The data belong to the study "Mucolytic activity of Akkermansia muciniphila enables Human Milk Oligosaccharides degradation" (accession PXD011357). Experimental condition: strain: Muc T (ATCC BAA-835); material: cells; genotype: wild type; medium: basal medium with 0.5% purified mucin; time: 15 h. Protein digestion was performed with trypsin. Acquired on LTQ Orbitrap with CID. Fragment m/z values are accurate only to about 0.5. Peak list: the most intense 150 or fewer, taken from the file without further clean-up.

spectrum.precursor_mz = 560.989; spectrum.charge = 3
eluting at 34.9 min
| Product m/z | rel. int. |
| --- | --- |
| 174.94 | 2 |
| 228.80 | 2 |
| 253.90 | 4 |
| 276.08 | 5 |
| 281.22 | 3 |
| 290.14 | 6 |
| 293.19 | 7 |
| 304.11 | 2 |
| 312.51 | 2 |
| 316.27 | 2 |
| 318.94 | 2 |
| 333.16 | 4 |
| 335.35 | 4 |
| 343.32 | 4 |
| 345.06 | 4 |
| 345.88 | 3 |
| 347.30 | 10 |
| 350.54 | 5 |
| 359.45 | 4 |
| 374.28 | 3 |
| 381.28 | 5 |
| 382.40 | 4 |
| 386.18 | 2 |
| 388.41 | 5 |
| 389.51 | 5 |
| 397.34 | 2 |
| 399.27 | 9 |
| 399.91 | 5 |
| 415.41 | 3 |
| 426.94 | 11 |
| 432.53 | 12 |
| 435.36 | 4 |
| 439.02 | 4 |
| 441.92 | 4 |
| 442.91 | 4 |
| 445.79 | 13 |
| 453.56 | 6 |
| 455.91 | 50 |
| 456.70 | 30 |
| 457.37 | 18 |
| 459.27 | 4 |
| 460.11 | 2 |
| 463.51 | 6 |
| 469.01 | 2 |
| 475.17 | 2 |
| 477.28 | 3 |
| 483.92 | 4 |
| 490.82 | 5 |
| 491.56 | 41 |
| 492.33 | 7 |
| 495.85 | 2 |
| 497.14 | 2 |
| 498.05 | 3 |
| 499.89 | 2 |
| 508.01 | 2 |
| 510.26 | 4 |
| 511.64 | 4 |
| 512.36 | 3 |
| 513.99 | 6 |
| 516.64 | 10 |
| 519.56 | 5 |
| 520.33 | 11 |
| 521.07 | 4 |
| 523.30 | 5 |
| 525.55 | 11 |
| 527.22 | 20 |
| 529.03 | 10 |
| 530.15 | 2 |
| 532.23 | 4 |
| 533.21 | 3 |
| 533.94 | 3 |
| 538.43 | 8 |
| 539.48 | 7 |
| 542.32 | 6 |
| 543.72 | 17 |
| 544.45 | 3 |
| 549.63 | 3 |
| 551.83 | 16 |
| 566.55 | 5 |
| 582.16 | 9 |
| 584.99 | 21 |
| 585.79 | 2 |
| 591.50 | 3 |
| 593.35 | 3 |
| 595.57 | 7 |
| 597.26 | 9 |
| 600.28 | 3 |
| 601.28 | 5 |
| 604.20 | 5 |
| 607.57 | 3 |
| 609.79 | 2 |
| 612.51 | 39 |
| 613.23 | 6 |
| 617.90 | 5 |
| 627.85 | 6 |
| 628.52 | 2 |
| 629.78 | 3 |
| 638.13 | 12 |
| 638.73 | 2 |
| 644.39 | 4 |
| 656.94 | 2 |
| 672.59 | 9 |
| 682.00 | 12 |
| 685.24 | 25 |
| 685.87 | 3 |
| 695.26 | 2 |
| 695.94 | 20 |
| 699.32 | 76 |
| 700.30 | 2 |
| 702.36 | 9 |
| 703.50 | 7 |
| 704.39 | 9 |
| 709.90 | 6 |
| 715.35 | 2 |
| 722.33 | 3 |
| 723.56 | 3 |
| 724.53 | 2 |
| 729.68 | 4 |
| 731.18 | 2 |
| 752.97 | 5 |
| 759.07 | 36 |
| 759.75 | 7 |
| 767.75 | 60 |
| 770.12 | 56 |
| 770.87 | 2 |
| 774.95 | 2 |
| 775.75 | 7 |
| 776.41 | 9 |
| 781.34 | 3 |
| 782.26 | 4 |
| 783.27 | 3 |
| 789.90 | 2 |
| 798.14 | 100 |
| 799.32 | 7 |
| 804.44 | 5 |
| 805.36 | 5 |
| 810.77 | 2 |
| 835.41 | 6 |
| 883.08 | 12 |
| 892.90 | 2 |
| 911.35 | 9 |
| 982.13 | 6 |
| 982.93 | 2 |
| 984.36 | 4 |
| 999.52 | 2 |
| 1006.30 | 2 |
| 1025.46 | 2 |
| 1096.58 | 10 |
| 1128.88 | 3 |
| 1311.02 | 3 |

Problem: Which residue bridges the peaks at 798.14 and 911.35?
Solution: The residue matching the gap of 113.21 is leucine or isoleucine (L/I), residue mass 113.08.

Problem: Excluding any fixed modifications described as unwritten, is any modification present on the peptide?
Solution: Yes, report carbamidomethylation on C2.

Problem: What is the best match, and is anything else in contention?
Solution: IC[Carbamidomethyl]GVVVGIIANQPNVK - near certain

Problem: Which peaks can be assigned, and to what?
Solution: 584.99 = y5 | 699.32 = y6 | 770.12 = y7 | 883.08 = y8 | 527.22 = y10 2+ | 704.39 = y14 2+ | 529.03 = b5 | 685.24 = b7 | 798.14 = b8 | 911.35 = b9 | 455.91 = b9 2+ | 491.56 = b10 2+ | 1096.58 = b11 | 612.51 = b12 2+ | 767.75 = b15 2+ | 682.00 = y6-NH3 | 759.07 = b15-H2O 2+ | 530.15 = b5 isotope | 700.30 = y6 isotope | 799.32 = b8 isotope